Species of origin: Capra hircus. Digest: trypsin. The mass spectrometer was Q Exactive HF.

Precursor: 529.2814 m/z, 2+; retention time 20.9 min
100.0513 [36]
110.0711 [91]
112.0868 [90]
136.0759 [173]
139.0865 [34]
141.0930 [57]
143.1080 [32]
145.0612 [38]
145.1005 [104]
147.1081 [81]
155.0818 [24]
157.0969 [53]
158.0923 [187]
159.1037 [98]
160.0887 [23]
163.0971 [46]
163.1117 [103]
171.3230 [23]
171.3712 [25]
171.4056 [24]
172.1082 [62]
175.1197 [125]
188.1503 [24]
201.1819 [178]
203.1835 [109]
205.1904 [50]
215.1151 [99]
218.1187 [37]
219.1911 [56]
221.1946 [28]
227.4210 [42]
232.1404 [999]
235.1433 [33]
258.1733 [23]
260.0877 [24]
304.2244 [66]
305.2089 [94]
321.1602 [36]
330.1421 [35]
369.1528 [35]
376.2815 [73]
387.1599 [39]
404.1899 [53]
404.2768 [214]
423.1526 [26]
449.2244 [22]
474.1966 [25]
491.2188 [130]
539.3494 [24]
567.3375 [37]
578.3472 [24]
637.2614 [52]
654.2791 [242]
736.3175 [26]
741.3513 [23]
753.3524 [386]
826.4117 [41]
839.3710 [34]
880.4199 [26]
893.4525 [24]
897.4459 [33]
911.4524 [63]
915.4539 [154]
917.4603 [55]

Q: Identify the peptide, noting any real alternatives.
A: [iTRAQ8plex]-VYSGDGR
Confidence: fairly confident

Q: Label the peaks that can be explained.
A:
175.1197	y1+ +R
232.1404	y2+ +G
404.1899	y4+ +GD
491.2188	y5+ +S
654.2791	y6+ +Y
404.2768	b1+ +[iTRAQ8plex]-V
567.3375	b2+ +Y
826.4117	b5+ +SGD
158.0923	y1-NH3+
215.1151	y2-NH3+
330.1421	y3-NH3+
387.1599	y4-NH3+
474.1966	y5-NH3+
637.2614	y6-NH3+
376.2815	a1+
539.3494	a2+
145.0612	internal SG
260.0877	internal SGD
112.0868	Imm-R-NH3
136.0759	Imm-Y
305.2089	tag ion

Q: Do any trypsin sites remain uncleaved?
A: No site was missed.

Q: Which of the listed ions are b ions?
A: b1, b2 and b5.

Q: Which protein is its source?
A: Complement component C7 (C7, A0A452EW20), residues 168 to 174.